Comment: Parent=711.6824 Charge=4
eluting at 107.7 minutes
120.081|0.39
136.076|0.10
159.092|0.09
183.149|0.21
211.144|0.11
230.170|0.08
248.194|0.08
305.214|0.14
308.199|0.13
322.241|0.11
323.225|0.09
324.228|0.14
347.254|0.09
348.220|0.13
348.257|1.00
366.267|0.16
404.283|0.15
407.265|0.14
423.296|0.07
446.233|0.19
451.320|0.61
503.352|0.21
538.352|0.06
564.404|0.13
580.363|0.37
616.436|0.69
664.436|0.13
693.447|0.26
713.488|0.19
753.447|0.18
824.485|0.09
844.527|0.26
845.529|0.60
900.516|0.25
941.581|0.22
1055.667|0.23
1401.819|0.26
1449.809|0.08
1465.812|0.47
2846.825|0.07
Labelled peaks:
451.320,y1+
580.363,y2+
693.447,y3+
824.485,y4+
404.283,b1+
503.352,b2+
616.436,b3+
713.488,b4+
844.527,b5+
941.581,b6+
308.199,internal LPP
324.228,internal PIL
407.265,internal VLPP
423.296,internal PILV
305.214,cleaved tag
Sequence: (+304.21)-VVLPMPILVLPPIVM(+15.99)SMLEK(+304.21)
P(correct): 95%
Modified residues: a TMTpro tag on the N-terminus, oxidation on M15 and a TMTpro tag on K20 | Formula: C121[13C]14H233N23[15N]4O31S3 | Calculated monoisotopic mass: 2842.6999 Da | Error: +0.2 ppm | Explained intensity: 41% | Source protein: Sideroflexin-5 (Sfxn5, Q8CFD0) | Organism: Rattus norvegicus | Order not shown by the fragments: I7-S16

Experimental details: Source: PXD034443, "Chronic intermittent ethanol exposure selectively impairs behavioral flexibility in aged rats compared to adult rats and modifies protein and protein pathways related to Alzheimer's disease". The biological material was derived from Rattus norvegicus. The sample: material: hippocampus; time: aged (70 weeks old at start); tmt mix: ethanol gavage and water gavage rats; fraction: 5. Proteins were proteolysed with trypsin. Analysis was carried out on Q Exactive HF.